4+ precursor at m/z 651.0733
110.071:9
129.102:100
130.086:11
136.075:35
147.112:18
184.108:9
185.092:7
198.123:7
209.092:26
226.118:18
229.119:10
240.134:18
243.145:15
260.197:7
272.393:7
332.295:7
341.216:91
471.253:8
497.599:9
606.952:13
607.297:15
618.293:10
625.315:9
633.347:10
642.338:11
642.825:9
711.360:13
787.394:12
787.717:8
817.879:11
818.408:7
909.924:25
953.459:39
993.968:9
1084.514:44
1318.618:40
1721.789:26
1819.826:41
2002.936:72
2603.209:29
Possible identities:
#1 NKVEKPSPSTTNPHMNQSSNYLK (confident, 99%)
Mods: none; Formula: C110H177N33O38S; Calculated monoisotopic mass: 2600.2653 Da; Precursor error: -0.5 ppm; Matched intensity: 63%; Bond coverage: 12 of 22; Neutral mass: 2600.264 Da; Residues whose order the peaks leave open: N1-K2, V3-E4, P6-S7, T10-N12, P13-H14, N16-Q17, S18-Y21
Interpreted peaks:
mz,ion
147.112,y1 +K
260.197,y2 +L
711.360,y6
953.459,y8 +NQ
1084.514,y9 +M
1318.618,y11 +PH
817.879,y14(2+) +TTN
1721.789,y15 +S
909.924,y16(2+) +P
606.952,y16(3+)
2002.936,y18 +PS
243.145,b2 +NK
471.253,b4 +VE
642.338,b12(2+)
129.102,y1-H2O
130.086,y1-NH3
607.297,y5-NH3
226.118,b2-NH3
185.092,internal PS
229.119,internal VE
110.071,Imm-H
136.075,Imm-Y

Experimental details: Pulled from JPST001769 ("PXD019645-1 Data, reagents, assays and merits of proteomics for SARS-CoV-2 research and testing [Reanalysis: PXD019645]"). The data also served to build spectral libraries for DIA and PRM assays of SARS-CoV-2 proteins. Digestion protease: trypsin. Instrument of acquisition: Orbitrap Fusion Lumos.